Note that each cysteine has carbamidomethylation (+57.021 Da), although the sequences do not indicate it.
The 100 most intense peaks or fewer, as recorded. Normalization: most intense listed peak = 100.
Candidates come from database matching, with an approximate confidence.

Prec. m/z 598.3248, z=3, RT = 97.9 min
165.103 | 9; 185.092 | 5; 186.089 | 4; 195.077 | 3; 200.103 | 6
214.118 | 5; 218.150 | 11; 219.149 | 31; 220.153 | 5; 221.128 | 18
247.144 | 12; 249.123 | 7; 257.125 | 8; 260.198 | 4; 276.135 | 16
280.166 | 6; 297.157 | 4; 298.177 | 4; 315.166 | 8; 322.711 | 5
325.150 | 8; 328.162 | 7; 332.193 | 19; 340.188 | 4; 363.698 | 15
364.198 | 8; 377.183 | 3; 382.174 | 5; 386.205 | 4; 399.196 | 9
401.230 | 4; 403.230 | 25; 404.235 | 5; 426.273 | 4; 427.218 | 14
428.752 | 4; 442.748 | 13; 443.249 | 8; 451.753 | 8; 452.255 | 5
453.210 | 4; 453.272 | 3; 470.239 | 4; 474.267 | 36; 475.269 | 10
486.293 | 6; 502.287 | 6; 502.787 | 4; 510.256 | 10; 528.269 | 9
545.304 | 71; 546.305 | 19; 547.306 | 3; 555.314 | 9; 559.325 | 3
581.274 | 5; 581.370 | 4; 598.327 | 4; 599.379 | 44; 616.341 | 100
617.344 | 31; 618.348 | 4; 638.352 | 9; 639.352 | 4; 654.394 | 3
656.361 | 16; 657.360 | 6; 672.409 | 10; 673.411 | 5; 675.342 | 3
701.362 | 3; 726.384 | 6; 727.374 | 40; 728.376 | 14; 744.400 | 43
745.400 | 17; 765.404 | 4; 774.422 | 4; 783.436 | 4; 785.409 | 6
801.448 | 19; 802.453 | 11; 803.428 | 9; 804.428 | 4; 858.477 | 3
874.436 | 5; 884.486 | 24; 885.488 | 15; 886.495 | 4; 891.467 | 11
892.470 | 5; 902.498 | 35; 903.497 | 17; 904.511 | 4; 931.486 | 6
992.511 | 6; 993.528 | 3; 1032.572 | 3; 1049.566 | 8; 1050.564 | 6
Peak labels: 185.092 -> PS internal | 186.089 -> AN internal | 200.103 -> QA internal | 214.118 -> AAA internal | 218.150 -> y2 | 219.149 -> a2 | 220.153 -> a2 13C | 221.128 -> TF-CO internal | 247.144 -> b2 | 249.123 -> TF internal | 257.125 -> AAN internal | 276.135 -> FQ internal | 280.166 -> b5^2 | 298.177 -> PSI internal | 315.166 -> y3-NH3 | 328.162 -> AAAN internal | 332.193 -> y3 | 377.183 -> TFQ internal | 386.205 -> y4-NH3 | 401.230 -> b7^2 | 403.230 -> y4 | 404.235 -> y4 13C | 426.273 -> KPSI internal | 427.218 -> PSIE internal | 442.748 -> b8-H2O^2 | 443.249 -> b8-H2O^2 13C | 451.753 -> b8^2 | 452.255 -> b8^2 13C | 474.267 -> y5 | 475.269 -> y5 13C | 528.269 -> PSIET internal | 545.304 -> y6 | 546.305 -> y6 13C | 547.306 -> y6 13C2 | 559.325 -> b5 | 598.327 -> prec^3 | 616.341 -> y7 | 617.344 -> y7 13C | 618.348 -> y7 13C2 | 654.394 -> b6-H2O | 672.409 -> b6 | 673.411 -> b6 13C | 727.374 -> y8-NH3 | 728.376 -> y8-NH3 13C | 744.400 -> y8 | 745.400 -> y8 13C | 765.404 -> y15-NH3^2 | 783.436 -> b7-H2O | 801.448 -> b7 | 802.453 -> b7 13C | 874.436 -> y9-NH3 | 884.486 -> b8-H2O | 885.488 -> b8-H2O 13C | 886.495 -> b8-H2O 13C2 | 891.467 -> y9 | 892.470 -> y9 13C | 902.498 -> b8 | 903.497 -> b8 13C | 992.511 -> y10 | 1049.566 -> b9 | 1050.564 -> b9 13C
Potential peptides: {"FVKPSIETFQAAAANAK": "99%"}
PTMs: none | Theoretical neutral mass: 1791.9519 Da | Precursor error: +0.4 ppm | Bonds covered: 12 of 16 | Source protein: Phosphate-binding protein (pstS, O67815) | Position in protein: 237-253 | Order not shown by the fragments: F1-V2, K3-S5, A16-K17

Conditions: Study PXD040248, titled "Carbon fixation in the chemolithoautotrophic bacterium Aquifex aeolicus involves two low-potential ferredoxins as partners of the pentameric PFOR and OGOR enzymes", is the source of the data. Sample organism: Aquifex aeolicus. Conditions of this sample: strain: VF5; material: cells; medium: SME mineral medium with H2/CO2 and thiosulfate; time: late exponential phase; extract: soluble fraction. Enzymatic digestion was performed using trypsin. The mass spectrometer used was Q Exactive, with HCD as the fragmentation method.